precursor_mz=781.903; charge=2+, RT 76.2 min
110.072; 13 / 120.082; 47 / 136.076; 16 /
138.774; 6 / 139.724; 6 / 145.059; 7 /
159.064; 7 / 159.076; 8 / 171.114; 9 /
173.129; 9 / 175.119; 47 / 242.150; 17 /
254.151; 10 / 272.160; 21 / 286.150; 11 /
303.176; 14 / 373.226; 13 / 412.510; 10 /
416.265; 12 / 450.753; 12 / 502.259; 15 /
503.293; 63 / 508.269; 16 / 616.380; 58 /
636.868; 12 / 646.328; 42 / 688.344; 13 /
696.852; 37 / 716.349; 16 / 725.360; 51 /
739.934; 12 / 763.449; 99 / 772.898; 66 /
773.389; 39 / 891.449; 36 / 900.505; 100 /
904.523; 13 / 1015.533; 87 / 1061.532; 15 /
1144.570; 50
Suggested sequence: LGTFEDHFLSLQR [confident]
Molecular formula: C71H107N19O21; Calculated monoisotopic mass: 1561.7889 Da; Intensity explained: 85%; Bonds covered: 12 of 12; Protein match: Epidermal growth factor receptor (EGFR, P00533); Position in protein: 41-53; Order taken from the database: none
Assigned peaks: 900.505 y7 | 763.449 y6 | 1015.533 y8 | 772.898 parent-H2O²⁺ | 503.293 y4 | 616.380 y5 | 725.360 y12²⁺ | 1144.570 y9 | 120.082 imm. F | 175.119 y1 | 646.328 y10²⁺ | 773.389 parent-NH3²⁺ | 696.852 y11²⁺ | 272.160 b3 | 242.150 int LQ | 508.269 y8²⁺ | 716.349 y12-H2O²⁺ | 303.176 y2 | 688.344 y11-NH3²⁺ | 110.072 imm. H | 373.226 y6-H2O²⁺ | 416.265 y3 | 450.753 y7²⁺ | 286.150 y2-NH3 | 254.151 b3-H2O | 171.114 b2 | 159.076 int GT

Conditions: Organism of origin: Homo sapiens. Recorded for this sample: material: cells; genotype: EGFR T1041A; extract: EGFR immunoprecipitate; method: AP-MS, Q Exactive. MS2 fragmentation method: HCD.